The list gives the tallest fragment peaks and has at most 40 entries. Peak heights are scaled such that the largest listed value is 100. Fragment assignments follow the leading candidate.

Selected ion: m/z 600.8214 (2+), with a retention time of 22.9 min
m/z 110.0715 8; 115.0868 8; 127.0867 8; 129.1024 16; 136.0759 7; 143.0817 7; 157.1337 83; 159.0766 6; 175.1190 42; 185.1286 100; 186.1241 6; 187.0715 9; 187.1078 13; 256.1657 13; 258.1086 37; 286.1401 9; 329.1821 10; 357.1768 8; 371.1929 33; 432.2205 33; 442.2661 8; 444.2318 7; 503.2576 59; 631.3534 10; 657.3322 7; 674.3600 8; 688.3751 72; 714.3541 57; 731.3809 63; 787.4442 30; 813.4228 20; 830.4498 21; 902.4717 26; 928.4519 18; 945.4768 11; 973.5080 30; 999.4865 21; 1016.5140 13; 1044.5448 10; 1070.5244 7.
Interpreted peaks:
  175.12 y1
  432.22 y4
  503.26 y5
  674.36 y6
  731.38 y7
  830.45 y8
  945.48 y9
  1016.51 y10
  185.13 b2
  256.17 b3
  371.19 b4
  657.33 y6-NH3
  714.35 y7-NH3
  813.42 y8-NH3
  928.45 y9-NH3
  999.49 y10-NH3
  1070.52 y11-NH3
  157.13 a2
  115.09 int AA-CO
  143.08 int AA
  159.08 int AD-CO
  187.07 int AD
  258.11 int AAD
  286.14 int ADV
  357.18 int AADV
Candidates, best first: {"LAADVGK(+43.01)AGAER": "99%"}
Mods: carbamylation on K7 | Chemical formula: C49H85N17O18 | Calculated monoisotopic mass: 1199.6258 Da | Explained intensity: 73% | Backbone bonds with an ion: 8 of 11 | Protein match: ADP/ATP translocase 2 (SLC25A5, P05141) | Position in protein: 141-152 | Taxon: Homo sapiens | Neutral mass: 1199.628 Da | Residues whose order the peaks leave open: L1-A2, G9-E11

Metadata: The origin of the sample is Homo sapiens. Experimental condition: clinical group: histologically normal; time: adult; material: monocytes; extract: SDS-PAGE gel protein fractionation; method: gel fractionation, LTQ Orbitrap Velos; fraction: 15. Proteolysis was carried out with trypsin. Fragmentation type: HCD.